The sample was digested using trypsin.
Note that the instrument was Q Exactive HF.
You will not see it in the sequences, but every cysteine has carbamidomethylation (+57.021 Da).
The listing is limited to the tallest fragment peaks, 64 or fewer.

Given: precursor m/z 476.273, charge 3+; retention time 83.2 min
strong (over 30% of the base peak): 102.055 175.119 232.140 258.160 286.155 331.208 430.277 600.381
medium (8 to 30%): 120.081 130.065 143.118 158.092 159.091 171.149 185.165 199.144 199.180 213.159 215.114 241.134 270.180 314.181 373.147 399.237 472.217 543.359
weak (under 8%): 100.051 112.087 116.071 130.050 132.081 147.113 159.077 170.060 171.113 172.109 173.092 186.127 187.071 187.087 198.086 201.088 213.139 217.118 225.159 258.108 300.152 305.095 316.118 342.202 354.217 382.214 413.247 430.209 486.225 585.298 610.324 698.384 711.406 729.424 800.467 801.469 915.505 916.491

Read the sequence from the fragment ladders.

The precursor appears at m/z 476.273 with charge 3+; its neutral mass is 1425.797 Da.

Beginning at water plus a proton (19.018), read the y ions from the C-terminus:
y1 175.119: +156.101 = R
y2 232.140: +57.021 = G
y3 331.208: +99.068 = V
y4 430.277: +99.069 = V
y5 543.359: +113.082 = L/I
y6 600.381: +57.022 = G
y7 729.424: +129.043 = E
y8 800.467: +71.043 = A
Beyond the last y ion, up to the whole peptide (MH+): 626.34 = a gap, not read here

b ladder (N-terminus first), start = proton (1.007):
b2 286.155: +285.148 = maybe E + R, or V + W; order not shown
b3 399.237: +113.082 = L/I
b(n) 698.384: +299.147 = maybe L/I + W; order not shown

Joining the ladders at b 399.237 and y 800.467: 228.11 = maybe D + L/I, or E + V, or M + P; order not shown

Sequence with mass gaps: {285.148}L{228.11}AEGLVVGR. Read L as L or I.

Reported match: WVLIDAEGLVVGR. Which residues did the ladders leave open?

Gap 285.148 -> WV (285.148)
Gap 228.11 -> ID (228.111)
Its calculated mass is 1425.798 Da, and the precursor gives 1425.797.

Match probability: 0.99
Interpreted peaks: imm. E 102.055; imm. R-NH3 112.087; internal-GL-CO 143.118; y(1)-NH3 158.092; internal-DA-CO 159.077; imm. W 159.091; internal-GL 171.113; internal-VV-CO 171.149; internal-AE-CO 173.092; y(1) 175.119; internal-VL-CO 185.165; internal-DA 187.071; internal-VV 199.144; internal-AE 201.088; internal-VL 213.159; y(2)-NH3 215.114; y(2) 232.140; internal-AEG 258.108; a(2) 258.160; internal-GLV 270.180; b(2) 286.155; internal-IDA 300.152; y(3)-NH3 314.181; y(3) 331.208; internal-LID 342.202; b(3) 399.237; y(4)-NH3 413.247; y(4) 430.277; y(5) 543.359; y(6) 600.381; b(6) 698.384; y(7) 729.424; y(8) 800.467